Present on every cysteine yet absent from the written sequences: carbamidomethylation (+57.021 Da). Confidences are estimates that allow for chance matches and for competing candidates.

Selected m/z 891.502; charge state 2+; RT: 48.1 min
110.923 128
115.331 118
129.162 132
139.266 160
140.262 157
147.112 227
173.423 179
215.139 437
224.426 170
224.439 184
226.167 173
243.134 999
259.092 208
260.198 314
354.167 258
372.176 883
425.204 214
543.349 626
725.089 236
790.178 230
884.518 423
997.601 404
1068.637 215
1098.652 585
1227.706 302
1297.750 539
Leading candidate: IEELAQTLLNNPSVIK
Confidence in the match: 99%
Modified residues: none; Elemental formula: C79H136N20O26; Share of listed intensity explained: 69%; Cleavages seen: 9 of 15; Order not fixed by the main ion series: I1-E2, A5-Q6, L9-N11, P12-V14
Annotation: 243.134 [b2] | 372.176 [b3] | 543.349 [y5] | 1098.652 [y10] | 1297.750 [y12] | 215.139 [a2] | 884.518 [y8] | 997.601 [y9] | 260.198 [y2] | 354.167 [b3-H2O] | 147.112 [y1] | 259.092 [internal-EE]

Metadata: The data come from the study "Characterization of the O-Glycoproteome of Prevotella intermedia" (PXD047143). Taxonomy: Prevotella intermedia ATCC 25611 = DSM 20706. The sample: strain: ATCC 25611. Proteins were proteolysed with trypsin. Run on Orbitrap Fusion Lumos.